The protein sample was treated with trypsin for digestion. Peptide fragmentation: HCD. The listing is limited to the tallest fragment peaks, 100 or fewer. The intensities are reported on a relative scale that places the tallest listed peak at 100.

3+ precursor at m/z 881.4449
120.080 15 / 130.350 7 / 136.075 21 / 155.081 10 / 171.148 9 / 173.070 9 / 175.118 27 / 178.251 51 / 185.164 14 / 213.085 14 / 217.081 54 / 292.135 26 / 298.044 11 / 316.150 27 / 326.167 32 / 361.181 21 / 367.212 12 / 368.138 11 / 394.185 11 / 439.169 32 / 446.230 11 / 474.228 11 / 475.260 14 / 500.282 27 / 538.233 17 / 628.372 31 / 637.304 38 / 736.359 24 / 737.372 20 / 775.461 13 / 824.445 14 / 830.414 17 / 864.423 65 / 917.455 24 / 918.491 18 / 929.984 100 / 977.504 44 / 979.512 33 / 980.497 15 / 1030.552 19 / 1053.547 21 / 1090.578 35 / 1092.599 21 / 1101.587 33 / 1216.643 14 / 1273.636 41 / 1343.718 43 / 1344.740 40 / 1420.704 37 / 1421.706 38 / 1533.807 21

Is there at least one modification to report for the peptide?
Yes; oxidation on M4.

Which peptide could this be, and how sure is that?
AGYM[+15.9949]VFVPDILFGDAISSDKPIDR (secure, 99%)

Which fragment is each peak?
120.080: imm F | 136.075: imm Y | 175.118: y1 | 500.282: y4 | 538.233: b5 | 628.372: y5 | 929.984: y17++ | 979.512: y18++ | 1030.552: y9 | 1101.587: y10 | 1273.636: y12 | 1420.704: y13 | 1421.706: y13 M+1

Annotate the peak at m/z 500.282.
mz=500.282; ion=y4; description=the last 4 residues (PIDR), charge 1+

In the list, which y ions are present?
y1, y4, y5, y9, y10, y12, y13, y17 and y18.

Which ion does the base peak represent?
m/z: 929.984 | Ion: y17++ | Description: the last 17 residues (PDILFGDAISSDKPIDR), charge 2+

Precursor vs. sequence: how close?
Error +1.2 ppm vs. calculated m/z 881.4439.